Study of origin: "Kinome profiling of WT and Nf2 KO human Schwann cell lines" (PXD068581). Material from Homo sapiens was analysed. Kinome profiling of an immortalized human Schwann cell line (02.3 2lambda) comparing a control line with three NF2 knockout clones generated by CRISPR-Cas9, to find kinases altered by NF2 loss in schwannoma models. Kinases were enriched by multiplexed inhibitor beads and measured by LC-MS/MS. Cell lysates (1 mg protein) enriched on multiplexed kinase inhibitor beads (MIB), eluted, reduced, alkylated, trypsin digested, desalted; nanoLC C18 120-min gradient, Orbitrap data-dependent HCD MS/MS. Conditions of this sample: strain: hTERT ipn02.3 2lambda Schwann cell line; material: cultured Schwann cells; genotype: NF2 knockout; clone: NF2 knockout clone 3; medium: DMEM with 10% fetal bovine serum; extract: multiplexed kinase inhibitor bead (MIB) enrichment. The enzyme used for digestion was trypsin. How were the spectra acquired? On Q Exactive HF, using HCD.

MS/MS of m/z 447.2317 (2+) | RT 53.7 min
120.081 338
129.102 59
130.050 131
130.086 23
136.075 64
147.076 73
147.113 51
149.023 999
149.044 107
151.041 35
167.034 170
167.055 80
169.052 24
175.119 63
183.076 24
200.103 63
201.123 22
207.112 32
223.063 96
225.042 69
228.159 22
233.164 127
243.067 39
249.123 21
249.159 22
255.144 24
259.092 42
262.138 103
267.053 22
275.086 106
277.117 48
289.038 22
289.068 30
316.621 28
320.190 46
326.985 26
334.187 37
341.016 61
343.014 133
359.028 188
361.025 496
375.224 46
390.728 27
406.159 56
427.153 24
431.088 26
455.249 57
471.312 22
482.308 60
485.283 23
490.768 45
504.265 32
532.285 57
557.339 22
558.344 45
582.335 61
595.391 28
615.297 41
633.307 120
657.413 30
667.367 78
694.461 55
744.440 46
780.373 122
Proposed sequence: EFELLDK (90%)
Mods: none
Calculated monoisotopic mass: 892.4542 Da
Mass error: -6.0 ppm
Intensity explained: 14%
Backbone bonds with an ion: 5 of 6
Protein match: DNA excision repair protein ERCC-5 (ERCC5, P28715)
Species: Homo sapiens
Neutral mass: 892.449 Da
Order not fixed by the main ion series: E1-F2
Identified fragments: {"Imm-F": 120.081, "y2": 262.138, "y1-H2O": 129.102, "b3": 406.159, "y1": 147.113, "b2": 277.117, "y3": 375.224, "y1-NH3": 130.086, "a2": 249.123}